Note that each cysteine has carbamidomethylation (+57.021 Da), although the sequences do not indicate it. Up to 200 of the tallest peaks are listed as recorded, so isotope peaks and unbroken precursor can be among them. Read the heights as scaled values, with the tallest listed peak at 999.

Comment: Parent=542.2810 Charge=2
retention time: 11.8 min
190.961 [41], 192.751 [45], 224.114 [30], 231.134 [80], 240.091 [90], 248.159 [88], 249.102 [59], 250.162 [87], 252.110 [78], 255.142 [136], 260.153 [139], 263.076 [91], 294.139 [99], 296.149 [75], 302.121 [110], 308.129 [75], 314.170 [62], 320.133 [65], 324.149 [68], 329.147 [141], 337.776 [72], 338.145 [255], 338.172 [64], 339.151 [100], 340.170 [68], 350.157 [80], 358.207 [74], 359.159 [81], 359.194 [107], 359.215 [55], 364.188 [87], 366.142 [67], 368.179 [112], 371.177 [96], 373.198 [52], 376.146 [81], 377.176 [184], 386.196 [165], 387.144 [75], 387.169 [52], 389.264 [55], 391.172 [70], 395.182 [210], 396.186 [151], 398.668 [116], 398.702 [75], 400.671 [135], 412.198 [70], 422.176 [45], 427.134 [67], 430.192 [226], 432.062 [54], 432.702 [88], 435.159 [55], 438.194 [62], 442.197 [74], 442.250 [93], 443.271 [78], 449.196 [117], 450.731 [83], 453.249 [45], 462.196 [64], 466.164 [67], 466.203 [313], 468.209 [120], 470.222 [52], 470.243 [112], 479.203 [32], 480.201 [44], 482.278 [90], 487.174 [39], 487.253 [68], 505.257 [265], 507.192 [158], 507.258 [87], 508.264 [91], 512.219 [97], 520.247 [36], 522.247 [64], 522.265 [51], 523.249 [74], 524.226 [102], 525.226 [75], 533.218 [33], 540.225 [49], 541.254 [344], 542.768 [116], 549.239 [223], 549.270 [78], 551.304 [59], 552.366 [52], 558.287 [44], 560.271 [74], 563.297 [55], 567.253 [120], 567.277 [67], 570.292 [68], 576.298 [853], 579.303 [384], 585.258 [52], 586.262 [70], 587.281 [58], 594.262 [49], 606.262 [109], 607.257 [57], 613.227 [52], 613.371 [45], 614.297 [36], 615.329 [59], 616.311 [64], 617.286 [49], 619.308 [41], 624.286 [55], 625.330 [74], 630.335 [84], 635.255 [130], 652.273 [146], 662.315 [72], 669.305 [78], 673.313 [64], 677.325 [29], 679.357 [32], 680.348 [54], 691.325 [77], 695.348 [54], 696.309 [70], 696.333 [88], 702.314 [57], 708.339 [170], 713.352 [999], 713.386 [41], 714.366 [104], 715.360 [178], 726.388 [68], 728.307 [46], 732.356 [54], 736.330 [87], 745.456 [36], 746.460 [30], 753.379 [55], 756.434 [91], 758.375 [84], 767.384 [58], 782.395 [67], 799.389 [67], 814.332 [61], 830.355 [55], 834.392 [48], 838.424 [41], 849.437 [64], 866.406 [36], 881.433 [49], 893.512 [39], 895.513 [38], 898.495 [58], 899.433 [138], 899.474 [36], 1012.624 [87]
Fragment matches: 248.159 (y2 +TK); 505.257 (y4 +EQ); 576.298 (y5 +A); 713.352 (y6 +H); 899.433 (y7 +W); 508.264 (b4); 579.303 (b5 +A); 708.339 (b6 +E); 231.134 (y2-NH3); 358.207 (y3-H2O); 359.194 (y3-NH3); 487.253 (y4-H2O); 558.287 (y5-H2O); 695.348 (y6-H2O); 696.333 (y6-NH3); 881.433 (y7-H2O); 551.304 (a5); 680.348 (a6); 320.133 (internal HAE-H2O); 329.147 (internal AEQ); 338.145 (internal HAE); 395.182 (internal WHA); 430.192 (internal AEQT); 466.203 (internal HAEQ); 524.226 (internal WHAE); 339.151 (internal HAE 13C)
Assignment: ALWHAEQTK (secure, 99%)
Chemical formula: C49H74N14O14
Theoretical neutral mass: 1082.5509 Da
Error: -3.2 ppm
Backbone bonds with an ion: 6 of 8
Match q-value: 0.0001
Order taken from the database: A1-L2, T8-K9

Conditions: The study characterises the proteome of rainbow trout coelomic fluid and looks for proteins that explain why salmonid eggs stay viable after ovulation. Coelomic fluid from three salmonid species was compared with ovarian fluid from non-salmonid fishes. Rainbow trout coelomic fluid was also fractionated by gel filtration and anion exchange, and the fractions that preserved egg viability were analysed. Digestion enzyme: trypsin. Measurements were performed with timsTOF Pro as the instrument.